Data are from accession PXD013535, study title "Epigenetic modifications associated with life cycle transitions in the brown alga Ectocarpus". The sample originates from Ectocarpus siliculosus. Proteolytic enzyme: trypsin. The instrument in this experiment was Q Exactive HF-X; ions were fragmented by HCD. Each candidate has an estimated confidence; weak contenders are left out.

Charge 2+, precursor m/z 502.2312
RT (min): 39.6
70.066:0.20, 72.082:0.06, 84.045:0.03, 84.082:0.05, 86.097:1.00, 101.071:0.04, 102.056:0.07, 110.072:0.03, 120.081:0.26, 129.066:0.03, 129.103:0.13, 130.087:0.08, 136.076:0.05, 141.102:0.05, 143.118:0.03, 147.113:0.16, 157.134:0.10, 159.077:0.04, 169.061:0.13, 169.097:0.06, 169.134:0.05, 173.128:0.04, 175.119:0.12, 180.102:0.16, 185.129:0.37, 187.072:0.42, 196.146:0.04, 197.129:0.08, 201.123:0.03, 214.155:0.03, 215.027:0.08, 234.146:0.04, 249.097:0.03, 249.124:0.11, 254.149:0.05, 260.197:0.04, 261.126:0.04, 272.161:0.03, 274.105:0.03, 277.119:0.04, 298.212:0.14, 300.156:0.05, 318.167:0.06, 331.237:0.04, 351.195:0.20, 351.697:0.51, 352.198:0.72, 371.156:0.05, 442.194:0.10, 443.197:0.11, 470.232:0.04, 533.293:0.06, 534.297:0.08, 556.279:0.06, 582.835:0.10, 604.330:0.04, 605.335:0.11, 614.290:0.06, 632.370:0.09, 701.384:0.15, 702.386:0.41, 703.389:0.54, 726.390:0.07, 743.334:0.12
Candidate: LM(ox)EFYER
ID confidence: fairly high
Modifications: oxidation on M2; Molecular formula: C45H66N10O14S; Theoretical neutral mass: 1002.4481 Da; Precursor mass error: -0.2 ppm; Species: Ectocarpus siliculosus; Precursor neutral mass: 1002.448 Da
Assignments:
84.05  immonium E-18
86.10  immonium L/I
102.06  immonium E
120.08  immonium F
136.08  immonium Y
175.12  y(1)
197.13  b(2)-64
261.13  b(2)
470.23  precursor-64^2
614.29  y(4)
743.33  y(5)
Looks chimeric with: EGLPASDAIK/2 at m/z 500.77, with y(1) 147.11, b(2) 187.07, y(2) 260.20, b(3) 300.16, y(3) 331.24, y(5) 533.29, y(6) 604.33, y(7) 701.38